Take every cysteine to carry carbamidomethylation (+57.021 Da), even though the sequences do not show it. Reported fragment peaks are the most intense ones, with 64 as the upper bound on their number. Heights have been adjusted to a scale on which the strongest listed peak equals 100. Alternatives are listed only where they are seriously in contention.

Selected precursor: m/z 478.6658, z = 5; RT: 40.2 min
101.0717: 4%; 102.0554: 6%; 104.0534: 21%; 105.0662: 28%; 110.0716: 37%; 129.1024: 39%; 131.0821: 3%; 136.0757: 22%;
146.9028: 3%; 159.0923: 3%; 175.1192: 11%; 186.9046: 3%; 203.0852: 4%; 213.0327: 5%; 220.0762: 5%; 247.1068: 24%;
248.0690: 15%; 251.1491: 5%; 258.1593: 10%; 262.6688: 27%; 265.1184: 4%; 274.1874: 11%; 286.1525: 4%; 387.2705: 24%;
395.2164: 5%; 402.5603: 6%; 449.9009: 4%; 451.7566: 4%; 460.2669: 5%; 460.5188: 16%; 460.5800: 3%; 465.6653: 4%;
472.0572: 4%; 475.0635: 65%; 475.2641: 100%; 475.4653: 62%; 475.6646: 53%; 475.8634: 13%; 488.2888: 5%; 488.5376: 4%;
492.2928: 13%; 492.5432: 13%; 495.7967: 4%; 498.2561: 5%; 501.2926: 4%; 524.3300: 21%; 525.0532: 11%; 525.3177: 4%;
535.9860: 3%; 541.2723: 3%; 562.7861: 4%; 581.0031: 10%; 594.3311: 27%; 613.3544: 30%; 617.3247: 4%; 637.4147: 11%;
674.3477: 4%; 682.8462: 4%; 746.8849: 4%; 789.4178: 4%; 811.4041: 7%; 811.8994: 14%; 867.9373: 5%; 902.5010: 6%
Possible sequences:
- EYMKPHVRPIMQELLHIVR - 0.90
Mods: none | Formula: C108H177N31O26S2 | Calculated monoisotopic mass: 2388.2922 Da | Precursor mass error: +0.2 ppm | Matched intensity: 64% | Bond coverage: 7 of 18 | Source protein: Importin-8 (IPO8, O15397) | Organism: Homo sapiens | Neutral mass: 2388.293 Da | Order taken from the database: E1-K4, H6-L14
Peak labels:
mz,ion
101.0717,immonium Q
102.0554,a1
104.0534,immonium M
110.0716,immonium H
136.0757,immonium Y
175.1192,y1
251.1491,int LH
262.6688,y4++
265.1184,a2
274.1874,y2
387.2705,y3
475.0635,precursor-H2O^5
475.2641,precursor-NH3^5
475.4653,precursor-NH3^5 13C
475.6646,precursor-NH3^5 13C2
475.8634,precursor-NH3^5 13C3
524.3300,y4
581.0031,y14+++
613.3544,y15+++
637.4147,y5
682.8462,b11-H2O++
746.8849,b12-H2O++
811.4041,b13-H2O++
811.8994,b13-NH3++
867.9373,b14-H2O++

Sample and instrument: In terms of species, the sample is from Homo sapiens. Sample conditions: strain: HEK293; material: cells; extract: anti-FLAG immunoprecipitate. Cleaved with trypsin. The experiment used HCD for fragmentation.